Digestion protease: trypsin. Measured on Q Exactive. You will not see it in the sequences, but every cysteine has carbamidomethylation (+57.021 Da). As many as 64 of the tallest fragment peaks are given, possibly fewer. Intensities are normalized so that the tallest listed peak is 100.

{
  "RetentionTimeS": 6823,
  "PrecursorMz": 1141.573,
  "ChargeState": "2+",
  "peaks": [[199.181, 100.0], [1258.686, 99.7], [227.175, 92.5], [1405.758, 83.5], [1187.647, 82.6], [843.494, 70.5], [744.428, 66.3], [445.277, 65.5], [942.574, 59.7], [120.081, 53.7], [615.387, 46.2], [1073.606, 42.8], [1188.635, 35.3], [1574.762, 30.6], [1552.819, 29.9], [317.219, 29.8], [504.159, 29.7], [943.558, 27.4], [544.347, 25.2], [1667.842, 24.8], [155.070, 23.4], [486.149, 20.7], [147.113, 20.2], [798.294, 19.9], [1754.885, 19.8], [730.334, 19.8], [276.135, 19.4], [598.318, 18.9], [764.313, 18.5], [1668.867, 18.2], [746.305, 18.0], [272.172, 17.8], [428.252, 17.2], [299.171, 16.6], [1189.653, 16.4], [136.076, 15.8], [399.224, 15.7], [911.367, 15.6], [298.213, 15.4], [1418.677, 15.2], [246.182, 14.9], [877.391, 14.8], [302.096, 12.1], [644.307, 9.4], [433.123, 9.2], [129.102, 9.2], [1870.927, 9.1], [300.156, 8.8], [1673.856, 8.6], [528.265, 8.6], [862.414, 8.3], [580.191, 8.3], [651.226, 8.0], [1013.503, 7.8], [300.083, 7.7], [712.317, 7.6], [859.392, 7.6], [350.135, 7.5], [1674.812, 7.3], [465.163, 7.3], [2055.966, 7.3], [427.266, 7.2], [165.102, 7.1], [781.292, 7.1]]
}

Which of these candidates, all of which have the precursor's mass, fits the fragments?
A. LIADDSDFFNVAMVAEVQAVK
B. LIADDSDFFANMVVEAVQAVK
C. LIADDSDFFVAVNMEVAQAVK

B, namely LIADDSDFFANMVVEAVQAVK. Ion matches (b and y): 18 for A, 22 for B and 17 for C.

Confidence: 99%
Fragment ions: 199.18 is a2; 1258.69 is y12; 227.18 is b2; 1405.76 is y13; 1187.65 is y11; 843.49 is y8; 744.43 is y7; 445.28 is y4; 942.57 is y9; 120.08 is immonium F; 615.39 is y6; 1073.61 is y10; 1552.82 is y14; 317.22 is y3; 544.35 is y5; 1667.84 is y15; 147.11 is y1; 1754.89 is y16; 730.33 is b7; 428.25 is y4-NH3; 299.17 is AVQ internal; 399.22 is VVEA internal; 298.21 is b3; 246.18 is y2; 877.39 is b8; 302.10 is ADD internal; 433.12 is DDSD internal; 129.10 is y1-H2O; 300.16 is IAD internal; 528.27 is b5; 712.32 is b7-H2O; 859.39 is b8-H2O; 350.14 is SDF internal; 465.16 is DSDF internal; 2055.97 is y19; 427.27 is y4-H2O